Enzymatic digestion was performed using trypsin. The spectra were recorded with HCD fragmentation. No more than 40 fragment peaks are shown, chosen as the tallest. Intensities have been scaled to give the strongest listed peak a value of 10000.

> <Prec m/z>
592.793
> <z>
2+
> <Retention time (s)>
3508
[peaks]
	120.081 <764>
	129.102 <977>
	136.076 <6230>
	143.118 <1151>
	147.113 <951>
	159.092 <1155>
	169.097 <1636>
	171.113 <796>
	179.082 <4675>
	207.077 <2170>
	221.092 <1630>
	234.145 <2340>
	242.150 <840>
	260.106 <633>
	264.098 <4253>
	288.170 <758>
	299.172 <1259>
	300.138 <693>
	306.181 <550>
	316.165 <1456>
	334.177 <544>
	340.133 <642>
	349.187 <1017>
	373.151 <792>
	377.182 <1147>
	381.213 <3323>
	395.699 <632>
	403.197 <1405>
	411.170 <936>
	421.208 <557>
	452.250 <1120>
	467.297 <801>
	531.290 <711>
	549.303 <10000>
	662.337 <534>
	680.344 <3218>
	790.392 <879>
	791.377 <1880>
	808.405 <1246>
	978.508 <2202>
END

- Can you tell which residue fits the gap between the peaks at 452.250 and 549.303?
  The gap equals 97.053 and corresponds to proline (P), which has a residue mass of 97.053.

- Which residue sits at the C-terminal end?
  Lysine, symbol K.

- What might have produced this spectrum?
  [+43.0058]-YGIQMPAFSK, 99%

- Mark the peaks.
  120.081 (F immonium) | 129.102 (y1-H2O) | 136.076 (Y immonium) | 143.118 (internal-GI-CO) | 147.113 (y1) | 169.097 (internal-PA) | 171.113 (internal-GI) | 179.082 (a1) | 207.077 (b1) | 234.145 (y2) | 242.150 (internal-IQ) | 260.106 (internal-QM) | 264.098 (b2) | 299.172 (internal-GIQ) | 300.138 (internal-MPA) | 316.165 (internal-PAF) | 349.187 (a3) | 377.182 (b3) | 381.213 (y3) | 395.699 (y7-H2O²⁺) | 403.197 (internal-PAFS) | 452.250 (y4) | 531.290 (y5-H2O) | 549.303 (y5) | 662.337 (y6-H2O) | 680.344 (y6) | 790.392 (y7-H2O) | 791.377 (y7-NH3) | 808.405 (y7) | 978.508 (y9)

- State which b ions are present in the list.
  b1, b2 and b3.

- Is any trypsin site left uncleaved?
  No.